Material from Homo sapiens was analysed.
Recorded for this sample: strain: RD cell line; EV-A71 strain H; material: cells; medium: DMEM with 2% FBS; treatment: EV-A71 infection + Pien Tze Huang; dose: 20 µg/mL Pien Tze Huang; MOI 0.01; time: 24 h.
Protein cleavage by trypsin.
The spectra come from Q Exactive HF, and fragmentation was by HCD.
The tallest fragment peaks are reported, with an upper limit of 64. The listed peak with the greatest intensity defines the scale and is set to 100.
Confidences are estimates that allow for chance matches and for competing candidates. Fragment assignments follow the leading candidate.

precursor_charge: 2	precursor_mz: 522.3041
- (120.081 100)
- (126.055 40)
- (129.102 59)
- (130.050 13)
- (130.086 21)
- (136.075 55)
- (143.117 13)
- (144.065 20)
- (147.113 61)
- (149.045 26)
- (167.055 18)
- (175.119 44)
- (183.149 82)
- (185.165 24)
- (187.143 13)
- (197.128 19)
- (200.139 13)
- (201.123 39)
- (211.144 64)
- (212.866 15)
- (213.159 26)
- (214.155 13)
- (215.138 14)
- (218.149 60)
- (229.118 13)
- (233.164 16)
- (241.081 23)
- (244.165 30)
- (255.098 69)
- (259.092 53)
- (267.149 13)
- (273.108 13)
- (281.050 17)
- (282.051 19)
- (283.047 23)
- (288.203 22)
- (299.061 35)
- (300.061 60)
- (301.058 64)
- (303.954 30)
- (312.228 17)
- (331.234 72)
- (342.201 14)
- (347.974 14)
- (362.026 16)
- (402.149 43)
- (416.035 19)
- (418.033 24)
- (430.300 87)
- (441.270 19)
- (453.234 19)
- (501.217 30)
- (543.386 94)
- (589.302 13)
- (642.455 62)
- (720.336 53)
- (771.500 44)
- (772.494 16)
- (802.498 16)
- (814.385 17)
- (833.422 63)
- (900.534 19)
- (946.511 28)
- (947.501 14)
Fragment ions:
147.11 y1 +K
218.15 y2 +A
331.23 y3 +I
430.30 y4 +V
543.39 y5 +I
642.46 y6 +V
771.50 y7 +E
900.53 y8 +E
144.07 b1 +(ac)-T
273.11 b2 +E
402.15 b3 +E
501.22 b4 +V
129.10 y1-H2O
130.09 y1-NH3
200.14 y2-H2O
201.12 y2-NH3
255.10 b2-H2O
312.23 int VIV
342.20 int EVI
441.27 int EVIV
Assignment: (ac)-TEEVIVIAK
Match confidence: 0.99
Also possible: none
Mods: acetylation on the N-terminus
Theoretical neutral mass: 1042.5910 Da
Matched intensity: 40%
Precursor neutral mass: 1042.594 Da
Stretches of unproven order: none